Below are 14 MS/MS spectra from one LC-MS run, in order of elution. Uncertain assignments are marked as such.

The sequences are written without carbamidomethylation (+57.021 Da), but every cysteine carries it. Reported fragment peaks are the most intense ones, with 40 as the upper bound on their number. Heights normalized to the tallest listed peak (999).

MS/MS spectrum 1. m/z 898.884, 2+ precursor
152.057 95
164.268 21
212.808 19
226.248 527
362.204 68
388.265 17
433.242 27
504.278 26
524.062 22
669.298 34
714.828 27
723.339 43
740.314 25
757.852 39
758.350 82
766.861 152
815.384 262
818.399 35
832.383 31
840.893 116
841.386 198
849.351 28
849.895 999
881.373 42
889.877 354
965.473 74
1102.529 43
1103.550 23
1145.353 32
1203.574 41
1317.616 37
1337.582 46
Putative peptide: S(ph)PSQNTHFEANAASQK
Chance of being right: 99%
Other possibilities: none
Fragment annotation: [(849.895, "prec-H3PO4++"), (889.877, "prec-H2O++"), (815.384, "y15++"), (766.861, "y14++"), (758.350, "y14-NH3++"), (965.473, "y9+"), (362.204, "y3+"), (1337.582, "b13-H3PO4+"), (723.339, "y13++"), (1102.529, "y10+"), (1203.574, "y11+"), (757.852, "y14-H2O++"), (1317.616, "y12+"), (818.399, "y8+"), (669.298, "b13-H3PO4++"), (433.242, "y4+"), (714.828, "y13-NH3++"), (504.278, "y5+")]

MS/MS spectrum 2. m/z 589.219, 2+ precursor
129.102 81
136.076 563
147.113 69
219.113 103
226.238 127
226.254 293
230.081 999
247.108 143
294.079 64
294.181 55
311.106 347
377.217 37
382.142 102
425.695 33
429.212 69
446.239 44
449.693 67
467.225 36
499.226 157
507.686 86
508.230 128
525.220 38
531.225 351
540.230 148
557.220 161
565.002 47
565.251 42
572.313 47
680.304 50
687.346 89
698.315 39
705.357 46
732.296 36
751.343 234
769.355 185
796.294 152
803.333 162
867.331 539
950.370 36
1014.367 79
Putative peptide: YM(ox)ASM(ox)ST(ph)FK
Chance of being right: 50%
Other possibilities: YM(ox)ASM(ox)S(ph)TFK 30%; YM(ox)AS(ph)M(ox)STFK 15%
Too few site-determining ions to place the modification firmly.
Fragment annotation (best match): [(136.076, "immonium Y"), (867.331, "y7+"), (311.106, "b2+"), (769.355, "y7-H3PO4+"), (803.333, "y7-CH4SO+"), (557.220, "prec-CH4SO++"), (796.294, "y6+"), (540.230, "prec-H3PO4++"), (247.108, "b2-CH4SO+"), (382.142, "b3+"), (507.686, "y8++"), (129.102, "y1-H2O+"), (1014.367, "y8+"), (147.113, "y1+"), (294.181, "y2+"), (698.315, "y6-H3PO4+"), (377.217, "y3-H3PO4+"), (732.296, "y6-CH4SO+"), (950.370, "y8-CH4SO+")]

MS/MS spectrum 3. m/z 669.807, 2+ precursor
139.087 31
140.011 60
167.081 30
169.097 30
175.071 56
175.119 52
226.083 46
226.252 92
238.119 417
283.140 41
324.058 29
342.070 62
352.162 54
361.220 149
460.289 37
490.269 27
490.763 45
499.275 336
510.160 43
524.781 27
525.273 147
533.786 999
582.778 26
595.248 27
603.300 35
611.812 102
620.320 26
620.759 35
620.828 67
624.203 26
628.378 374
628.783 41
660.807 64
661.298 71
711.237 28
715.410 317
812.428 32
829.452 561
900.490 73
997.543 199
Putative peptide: SSS(ph)PANSPAVSVR
Chance of being right: 99%
Other possibilities: none
Fragment annotation: [(533.786, "y11-H3PO4++"), (829.452, "y8+"), (628.378, "y6+"), (499.275, "y10++"), (715.410, "y7+"), (997.543, "y10+"), (361.220, "y3+"), (900.490, "y9+"), (661.298, "prec-NH3++"), (660.807, "prec-H2O++"), (342.070, "b3+"), (175.071, "b2+"), (175.119, "y1+"), (490.763, "y10-NH3++"), (510.160, "b5+"), (283.140, "internal PAN"), (460.289, "y4+"), (812.428, "y8-NH3+"), (169.097, "internal PA"), (324.058, "b3-H2O+"), (711.237, "b7+"), (490.269, "y10-H2O++"), (582.778, "y11++"), (624.203, "b6+")]

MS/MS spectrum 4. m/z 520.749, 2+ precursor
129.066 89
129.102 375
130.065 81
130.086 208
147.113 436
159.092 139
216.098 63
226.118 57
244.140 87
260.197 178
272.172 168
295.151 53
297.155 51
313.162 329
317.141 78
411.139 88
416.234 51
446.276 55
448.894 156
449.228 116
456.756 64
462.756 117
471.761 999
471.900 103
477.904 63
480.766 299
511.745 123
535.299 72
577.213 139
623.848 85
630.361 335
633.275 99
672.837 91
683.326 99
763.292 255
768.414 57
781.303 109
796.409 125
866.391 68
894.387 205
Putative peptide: RSS(ph)PSWLK
Chance of being right: 95%
Other possibilities: none
Fragment annotation: [(471.761, "prec-H3PO4++"), (147.113, "y1+"), (129.102, "y1-H2O+"), (630.361, "y5+"), (313.162, "b3-H3PO4+"), (763.292, "b6-H2O+"), (130.086, "y1-NH3+"), (894.387, "b7+"), (260.197, "y2+"), (159.092, "immonium W"), (577.213, "b5-H2O+"), (796.409, "b7-H3PO4+"), (511.745, "prec-H2O++"), (781.303, "b6+"), (683.326, "b6-H3PO4+"), (411.139, "b3+"), (244.140, "b2+"), (866.391, "a7+"), (446.276, "y3+")]

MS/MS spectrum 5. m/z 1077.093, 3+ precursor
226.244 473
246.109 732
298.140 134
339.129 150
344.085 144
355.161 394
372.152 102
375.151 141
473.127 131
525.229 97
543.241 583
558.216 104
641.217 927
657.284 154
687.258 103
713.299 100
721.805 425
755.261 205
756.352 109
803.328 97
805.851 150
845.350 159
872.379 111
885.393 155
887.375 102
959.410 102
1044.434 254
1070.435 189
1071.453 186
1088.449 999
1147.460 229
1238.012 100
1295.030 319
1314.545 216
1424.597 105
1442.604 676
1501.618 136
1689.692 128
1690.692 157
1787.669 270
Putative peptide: GGEQADEGKSEPEQPASAEAM(ox)ETENPAEGST(ph)
Chance of being right: 75%
Other possibilities: GGEQADEGKSEPEQPASAEAM(ox)ETENPAEGS(ph)T 10%
Too few site-determining ions to place the modification firmly.
Fragment annotation (best match): [(1088.449, "b11+"), (641.217, "y6+"), (246.109, "y3-H3PO4+"), (1442.604, "b14+"), (543.241, "y6-H3PO4+"), (721.805, "b14++"), (355.161, "internal PEQ"), (1295.030, "b25++"), (1787.669, "y17+"), (1044.434, "prec-H3PO4+++"), (1314.545, "b13+"), (755.261, "y7+"), (1070.435, "b11-H2O+"), (1690.692, "y17-H3PO4+ iso1"), (657.284, "y7-H3PO4+"), (805.851, "b16++"), (344.085, "y3+"), (375.151, "y4-H3PO4+"), (298.140, "internal PAE"), (473.127, "y4+"), (1689.692, "y17-H3PO4+"), (872.379, "b9+"), (1424.597, "b14-H2O+"), (558.216, "b6+"), (687.258, "b7+"), (959.410, "b10+"), (887.375, "y9-H3PO4+"), (372.152, "b4+"), (1238.012, "b24++"), (713.299, "b14-NH3++")]

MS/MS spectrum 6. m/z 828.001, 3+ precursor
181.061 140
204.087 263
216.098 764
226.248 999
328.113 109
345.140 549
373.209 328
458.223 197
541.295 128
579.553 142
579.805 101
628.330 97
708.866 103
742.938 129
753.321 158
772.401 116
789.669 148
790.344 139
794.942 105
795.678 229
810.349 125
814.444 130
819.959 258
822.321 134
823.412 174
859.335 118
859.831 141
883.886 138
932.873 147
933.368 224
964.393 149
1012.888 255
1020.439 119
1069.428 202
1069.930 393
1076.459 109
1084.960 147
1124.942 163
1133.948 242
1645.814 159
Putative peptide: SQELCFNSEES(ph)PNDHSPAPEK
Chance of being right: 75%
Other possibilities: SQELCFNS(ph)EESPNDHSPAPEK 10%; other 15%
Too few site-determining ions to place the modification firmly.
Fragment annotation (best match): [(216.098, "b2+"), (345.140, "b3+"), (1069.930, "y18++ iso1"), (373.209, "y3+"), (1012.888, "y17++"), (1133.948, "y19++"), (933.368, "y16++ iso1"), (1069.428, "y18++"), (458.223, "b4+"), (1124.942, "y19-H2O++"), (753.321, "y14-H3PO4++"), (932.873, "y16++"), (1084.960, "y19-H3PO4++"), (859.831, "y15++ iso1"), (883.886, "y16-H3PO4++"), (822.321, "prec-NH3+++"), (541.295, "y5+"), (810.349, "y15-H3PO4++"), (1020.439, "y18-H3PO4++"), (859.335, "y15++"), (328.113, "b3-NH3+"), (628.330, "y6+")]

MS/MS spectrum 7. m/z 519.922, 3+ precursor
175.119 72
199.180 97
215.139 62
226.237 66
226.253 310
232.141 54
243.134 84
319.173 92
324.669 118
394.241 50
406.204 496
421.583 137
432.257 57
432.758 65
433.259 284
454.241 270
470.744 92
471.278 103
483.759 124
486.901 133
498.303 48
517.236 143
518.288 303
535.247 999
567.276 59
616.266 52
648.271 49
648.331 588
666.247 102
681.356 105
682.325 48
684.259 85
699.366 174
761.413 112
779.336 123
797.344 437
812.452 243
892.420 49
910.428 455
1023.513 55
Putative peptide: KSES(ph)ATLLIESSGR
Chance of being right: 50%
Other possibilities: KS(ph)ESATLLIESSGR 50%
Too few site-determining ions to place the modification firmly.
Protein match: Mediator of RNA polymerase II transcription subunit 17 (MED17, F4K460); Residues: 345-358; Taxon: Arabidopsis thaliana
Fragment annotation (best match): [(535.247, "y5+"), (648.331, "y6+"), (406.204, "y4+"), (910.428, "b8+"), (797.344, "b7+"), (812.452, "b8-H3PO4+"), (699.366, "b7-H3PO4+"), (517.236, "y5-H2O+"), (779.336, "b7-H2O+"), (324.669, "y6++"), (761.413, "y7+"), (666.247, "b6-H2O+"), (319.173, "y3+"), (684.259, "b6+"), (243.134, "internal IE"), (175.119, "y1+"), (215.139, "internal TL"), (1023.513, "b9+"), (232.141, "y2+"), (892.420, "b8-H2O+")]

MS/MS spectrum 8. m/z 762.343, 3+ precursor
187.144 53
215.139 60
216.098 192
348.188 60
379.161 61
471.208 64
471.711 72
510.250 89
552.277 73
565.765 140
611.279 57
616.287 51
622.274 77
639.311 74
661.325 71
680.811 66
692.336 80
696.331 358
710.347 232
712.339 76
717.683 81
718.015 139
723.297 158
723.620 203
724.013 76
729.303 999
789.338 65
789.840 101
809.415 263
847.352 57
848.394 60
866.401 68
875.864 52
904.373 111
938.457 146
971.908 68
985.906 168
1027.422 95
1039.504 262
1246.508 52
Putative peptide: VSGHETVSS(ph)PGQTELGSGFSNK
Chance of being right: 75%
Other possibilities: VSGHETVS(ph)SPGQTELGSGFSNK 15%
Too few site-determining ions to place the modification firmly.
Fragment annotation (best match): [(696.331, "y7+"), (809.415, "y8+"), (1039.504, "y10+"), (710.347, "b7+"), (938.457, "y9+"), (692.336, "b7-H2O+"), (639.311, "y6+"), (552.277, "y5+"), (661.325, "y13++"), (866.401, "b9-H3PO4+"), (379.161, "internal SGFS"), (348.188, "y3+"), (611.279, "b6+"), (1246.508, "b12+")]

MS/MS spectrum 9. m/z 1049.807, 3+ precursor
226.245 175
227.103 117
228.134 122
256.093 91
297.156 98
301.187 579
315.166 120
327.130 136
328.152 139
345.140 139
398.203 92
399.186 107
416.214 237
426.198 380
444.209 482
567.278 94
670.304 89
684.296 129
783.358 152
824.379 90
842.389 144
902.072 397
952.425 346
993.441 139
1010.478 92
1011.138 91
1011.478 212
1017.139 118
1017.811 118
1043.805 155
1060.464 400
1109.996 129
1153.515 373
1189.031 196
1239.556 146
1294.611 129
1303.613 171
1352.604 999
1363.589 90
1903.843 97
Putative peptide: VAGSEPETASVSEPTENVEQDAHVTTT(ph)PGK
Chance of being right: 65%
Other possibilities: VAGSEPETASVSEPTENVEQDAHVT(ph)TTPGK 15%; VAGSEPETASVSEPTENVEQDAHVTT(ph)TPGK 10%
Too few site-determining ions to place the modification firmly.
Protein match: Membrane steroid-binding protein 1 (MSBP1, Q9XFM6); Residues: 172-201; Taxon: Arabidopsis thaliana
Fragment annotation (best match): [(1352.604, "y25++"), (301.187, "y3+"), (444.209, "b5+"), (1060.464, "y19++"), (426.198, "b5-H2O+"), (1153.515, "y21++"), (952.425, "y17++"), (416.214, "a5+"), (1011.478, "y19-H3PO4++"), (1189.031, "y22++"), (1303.613, "y25-H3PO4++"), (1043.805, "prec-H2O+++"), (783.358, "y7+"), (1239.556, "y23++"), (842.389, "b9+"), (345.140, "internal TEN"), (328.152, "internal PET"), (327.130, "internal TEN-H2O"), (684.296, "y6+"), (1109.996, "y20++"), (228.134, "b3+"), (315.166, "b4+"), (1017.139, "prec-H3PO4+++"), (227.103, "internal EP"), (399.186, "internal PETA"), (297.156, "b4-H2O+"), (1903.843, "y17+"), (1010.478, "b11-H2O+"), (824.379, "b9-H2O+"), (1363.589, "y12+"), (670.304, "b7+")]

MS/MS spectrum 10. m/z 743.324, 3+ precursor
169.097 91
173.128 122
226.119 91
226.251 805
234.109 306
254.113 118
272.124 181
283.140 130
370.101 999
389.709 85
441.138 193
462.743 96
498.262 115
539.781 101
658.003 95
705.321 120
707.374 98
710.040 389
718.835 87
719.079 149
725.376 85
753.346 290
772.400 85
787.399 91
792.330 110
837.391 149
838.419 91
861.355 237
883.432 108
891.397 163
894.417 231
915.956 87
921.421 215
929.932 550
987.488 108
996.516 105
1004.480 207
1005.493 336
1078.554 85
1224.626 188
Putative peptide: GRDDFSNVLKEEDPANAPS(ph)S
Chance of being right: 70%
Other possibilities: GRDDFSNVLKEEDPANAPSS(ph) 15%
Too few site-determining ions to place the modification firmly.
Fragment annotation (best match): [(370.101, "y3+"), (929.932, "b17++"), (753.346, "b13++"), (894.417, "b16++"), (921.421, "b17-NH3++"), (1004.480, "b9+"), (441.138, "y4+"), (272.124, "y3-H3PO4+"), (891.397, "b8+"), (837.391, "b15++"), (283.140, "internal PAN"), (792.330, "b7+"), (169.097, "internal PA")]

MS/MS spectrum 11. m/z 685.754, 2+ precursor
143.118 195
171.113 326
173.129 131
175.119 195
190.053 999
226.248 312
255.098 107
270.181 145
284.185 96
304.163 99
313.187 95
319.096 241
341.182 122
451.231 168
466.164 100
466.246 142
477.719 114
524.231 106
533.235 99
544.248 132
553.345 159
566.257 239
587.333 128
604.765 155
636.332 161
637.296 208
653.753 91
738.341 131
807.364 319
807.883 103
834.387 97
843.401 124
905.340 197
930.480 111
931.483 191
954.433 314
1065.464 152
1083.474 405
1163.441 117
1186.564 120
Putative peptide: (ac)-M(ox)EFS(ph)TADFER
Chance of being right: 98%
Other possibilities: none
Fragment annotation: [(190.053, "b1+"), (1083.474, "y9-H3PO4+"), (807.364, "y7-H3PO4+"), (954.433, "y8-H3PO4+"), (319.096, "b2+"), (566.257, "y4+"), (637.296, "y5+"), (905.340, "y7+"), (175.119, "y1+"), (451.231, "y3+"), (738.341, "y6+"), (1163.441, "y9-H2O+"), (477.719, "y8-H3PO4++"), (255.098, "b2-CH4SO+"), (466.164, "b3+"), (304.163, "y2+"), (653.753, "prec-CH4SO++")]

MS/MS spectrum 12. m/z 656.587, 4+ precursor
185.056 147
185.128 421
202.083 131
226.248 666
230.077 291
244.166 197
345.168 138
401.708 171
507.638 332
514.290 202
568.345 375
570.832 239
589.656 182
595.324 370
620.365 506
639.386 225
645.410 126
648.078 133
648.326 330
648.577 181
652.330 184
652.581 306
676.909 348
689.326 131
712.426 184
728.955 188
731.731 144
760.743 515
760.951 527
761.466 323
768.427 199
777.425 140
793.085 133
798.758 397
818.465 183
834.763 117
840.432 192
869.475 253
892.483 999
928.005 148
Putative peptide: DNNSNNNSKDPALVIPLREPIM(ox)R
Chance of being right: 90%
Other possibilities: none
Fragment annotation: [(760.951, "y13++"), (760.743, "y20+++"), (620.365, "y10++"), (798.758, "y21+++"), (676.909, "y11++"), (507.638, "y13+++"), (652.581, "prec-NH3++++ iso1"), (230.077, "b2+"), (570.832, "y9++"), (514.290, "y8++"), (728.955, "y13-CH4SO++"), (652.330, "prec-NH3++++"), (712.426, "y12++"), (818.465, "y14++"), (731.731, "y19+++"), (202.083, "a2+")]
Probable second peptide in the scan: IAPEEHPVLLTEAPLNPK [z=3] - b2+ 185.128, y2+ 244.166, y5+ 568.345, y6+ 639.386, y7+ 768.427, y8+ 869.475

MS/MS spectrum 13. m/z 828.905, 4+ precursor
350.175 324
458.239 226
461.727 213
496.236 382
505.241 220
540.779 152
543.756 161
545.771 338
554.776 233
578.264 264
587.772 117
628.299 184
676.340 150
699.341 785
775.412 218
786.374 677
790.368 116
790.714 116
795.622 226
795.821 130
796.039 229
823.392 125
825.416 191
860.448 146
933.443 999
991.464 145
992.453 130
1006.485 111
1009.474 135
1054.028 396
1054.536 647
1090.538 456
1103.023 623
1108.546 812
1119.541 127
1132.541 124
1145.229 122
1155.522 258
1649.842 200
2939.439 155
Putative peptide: VEHAPAAVM(ox)SVPPPPS(ph)PPPPAASVFSPTNPDR
Chance of being right: 90%
Other possibilities: none
Fragment annotation: [(933.443, "y8+"), (1108.546, "b11+"), (699.341, "y6+"), (786.374, "y7+"), (1054.536, "y21-H3PO4++ iso1"), (1103.023, "y21++"), (1090.538, "b11-H2O+"), (1054.028, "y21-H3PO4++"), (496.236, "b10-H2O++"), (545.771, "b11-H2O++"), (350.175, "y6++"), (554.776, "b11++"), (505.241, "b10++"), (775.412, "b8+"), (461.727, "b9++"), (1649.842, "y16+"), (825.416, "y16++"), (676.340, "b7+"), (991.464, "b10-H2O+"), (1009.474, "b10+"), (1119.541, "y10+")]

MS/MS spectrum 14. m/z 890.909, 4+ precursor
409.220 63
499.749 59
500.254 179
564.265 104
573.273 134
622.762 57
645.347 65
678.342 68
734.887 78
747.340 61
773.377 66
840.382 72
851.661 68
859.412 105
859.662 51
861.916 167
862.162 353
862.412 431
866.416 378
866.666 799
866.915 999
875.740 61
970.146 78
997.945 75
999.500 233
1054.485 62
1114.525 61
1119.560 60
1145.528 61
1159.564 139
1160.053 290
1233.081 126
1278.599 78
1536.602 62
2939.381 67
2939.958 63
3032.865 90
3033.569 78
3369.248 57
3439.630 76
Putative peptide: S(ph)SFHDPILHEPLLSTQGQSEYDPEQHVSFR
Chance of being right: 50%
Other possibilities: SS(ph)FHDPILHEPLLSTQGQSEYDPEQHVSFR 40%
Too few site-determining ions to place the modification firmly.
Fragment annotation (best match): [(866.915, "prec-H3PO4++++ iso2"), (866.666, "prec-H3PO4++++ iso1"), (866.416, "prec-H3PO4++++"), (999.500, "y8+"), (500.254, "y8++"), (1159.564, "y20++"), (573.273, "b10-H3PO4++"), (734.887, "b13-H3PO4++"), (997.945, "y17++"), (678.342, "b12-H3PO4++"), (773.377, "y20+++"), (645.347, "y5+"), (409.220, "y3+"), (1054.485, "y18++"), (1114.525, "y9+"), (1145.528, "b10-H3PO4+"), (747.340, "y12++")]

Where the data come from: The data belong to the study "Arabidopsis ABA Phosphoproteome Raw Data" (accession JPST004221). Species: Arabidopsis thaliana. The sample: strain: Col-0; genotype: wild type; material: root; treatment: abscisic acid (ABA); dose: 50 µM; time: 0 min; extract: phosphopeptide enrichment (HAMMOC). The protein sample was treated with trypsin for digestion. These are HCD spectra acquired on Q Exactive.